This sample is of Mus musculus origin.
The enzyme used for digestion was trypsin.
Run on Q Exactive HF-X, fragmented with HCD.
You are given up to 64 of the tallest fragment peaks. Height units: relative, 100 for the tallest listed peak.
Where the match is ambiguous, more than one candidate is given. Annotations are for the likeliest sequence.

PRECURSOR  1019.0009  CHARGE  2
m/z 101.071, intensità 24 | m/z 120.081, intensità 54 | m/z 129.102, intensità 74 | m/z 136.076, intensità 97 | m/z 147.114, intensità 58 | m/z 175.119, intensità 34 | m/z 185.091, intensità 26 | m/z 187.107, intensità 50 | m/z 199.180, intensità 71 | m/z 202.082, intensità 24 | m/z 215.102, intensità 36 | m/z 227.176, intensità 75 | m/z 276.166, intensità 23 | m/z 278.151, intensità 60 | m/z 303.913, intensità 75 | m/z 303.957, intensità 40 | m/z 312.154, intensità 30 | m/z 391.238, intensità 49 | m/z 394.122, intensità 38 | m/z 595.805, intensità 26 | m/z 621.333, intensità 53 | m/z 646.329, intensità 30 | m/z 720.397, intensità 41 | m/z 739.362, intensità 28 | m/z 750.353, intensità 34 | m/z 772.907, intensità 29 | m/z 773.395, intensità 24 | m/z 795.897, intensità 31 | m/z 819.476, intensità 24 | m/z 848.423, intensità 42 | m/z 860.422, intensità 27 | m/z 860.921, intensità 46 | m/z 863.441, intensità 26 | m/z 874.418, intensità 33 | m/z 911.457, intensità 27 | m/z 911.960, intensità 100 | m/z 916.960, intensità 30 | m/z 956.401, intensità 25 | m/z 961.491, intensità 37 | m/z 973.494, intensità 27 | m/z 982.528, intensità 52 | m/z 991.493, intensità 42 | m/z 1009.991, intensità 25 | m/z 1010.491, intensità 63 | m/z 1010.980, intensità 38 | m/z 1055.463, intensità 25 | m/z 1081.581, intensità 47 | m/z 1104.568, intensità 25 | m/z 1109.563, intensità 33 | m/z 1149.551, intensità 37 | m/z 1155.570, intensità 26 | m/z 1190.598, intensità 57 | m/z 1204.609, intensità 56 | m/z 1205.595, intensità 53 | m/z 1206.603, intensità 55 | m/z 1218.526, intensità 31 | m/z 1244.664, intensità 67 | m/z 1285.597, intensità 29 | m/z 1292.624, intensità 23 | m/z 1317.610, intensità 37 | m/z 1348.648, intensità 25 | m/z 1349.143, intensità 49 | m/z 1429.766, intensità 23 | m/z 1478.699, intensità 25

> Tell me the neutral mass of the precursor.
M = (m/z − 1.00728) × 2 = 2035.987 Da.

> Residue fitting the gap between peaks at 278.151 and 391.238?
The match is leucine or isoleucine (L/I): gap 113.087, residue mass 113.084.

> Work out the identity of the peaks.
147.114 y1 +K | 278.151 y2 +M | 391.238 y3 +L | 621.333 y5 +TE | 720.397 y6 +V | 819.476 y7 +V | 982.528 y8 +Y | 1081.581 y9 +V | 1244.664 y10 +Y | 1429.766 y12 +GK | 772.907 y13 2+ +D | 911.960 y15 2+ +YD | 961.491 y16 2+ +V | 215.102 b2 +DV | 956.401 b8 | 1055.463 b9 +V | 1218.526 b10 +Y | 1317.610 b11 +V | 129.102 y1-H2O | 750.353 b13-H2O 2+ | 187.107 a2 | 1009.991 parent-H2O 2+ | 1010.491 parent-NH3 2+ | 394.122 int. YDD | 136.076 imm. Y

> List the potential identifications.
DVYDDGKYVYVVTELMK
Match probability: 0.99
Other possibilities: nothing close